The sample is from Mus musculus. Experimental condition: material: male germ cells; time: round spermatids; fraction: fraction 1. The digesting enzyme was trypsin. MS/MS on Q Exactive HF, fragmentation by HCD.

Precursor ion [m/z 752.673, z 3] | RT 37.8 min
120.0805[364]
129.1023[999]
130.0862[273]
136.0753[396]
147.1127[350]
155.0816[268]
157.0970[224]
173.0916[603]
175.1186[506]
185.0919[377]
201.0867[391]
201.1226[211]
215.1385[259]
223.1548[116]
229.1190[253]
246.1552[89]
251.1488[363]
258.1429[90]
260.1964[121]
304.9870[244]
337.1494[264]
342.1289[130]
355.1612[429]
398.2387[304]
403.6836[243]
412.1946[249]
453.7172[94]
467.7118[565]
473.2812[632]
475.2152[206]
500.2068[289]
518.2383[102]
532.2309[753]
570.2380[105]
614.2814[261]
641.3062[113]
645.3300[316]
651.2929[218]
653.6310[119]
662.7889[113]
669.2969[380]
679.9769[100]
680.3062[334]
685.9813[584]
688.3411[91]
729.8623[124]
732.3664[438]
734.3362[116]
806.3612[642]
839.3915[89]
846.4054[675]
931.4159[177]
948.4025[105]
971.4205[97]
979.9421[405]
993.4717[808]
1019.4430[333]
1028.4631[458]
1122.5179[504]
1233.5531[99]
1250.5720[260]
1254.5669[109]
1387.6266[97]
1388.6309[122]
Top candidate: AEPPC(cam)QSVHQEFNSGDINAR [0.99]
Mods: carbamidomethylation on C5
Formula: C93H142N30O34S
Explained intensity: 42%
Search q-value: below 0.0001
Protein's organism: Mus musculus
Measured neutral mass: 2254.997 Da
Peaks accounted for:
- 120.0805: Imm-F
- 173.0916: a2
- 175.1186: y1
- 201.0867: b2
- 246.1552: y2
- 473.2812: y4
- 645.3300: y6
- 653.6310: y17³⁺
- 669.2969: PPC(cam)QSV internal
- 685.9813: y18³⁺
- 732.3664: y7
- 846.4054: y8
- 931.4159: y16²⁺
- 971.4205: y17-NH3²⁺
- 979.9421: y17²⁺
- 993.4717: y9
- 1028.4631: y18²⁺
- 1122.5179: y10
- 1233.5531: y11-NH3
- 1250.5720: y11
- 1387.6266: y12
- 1388.6309: y12 M+1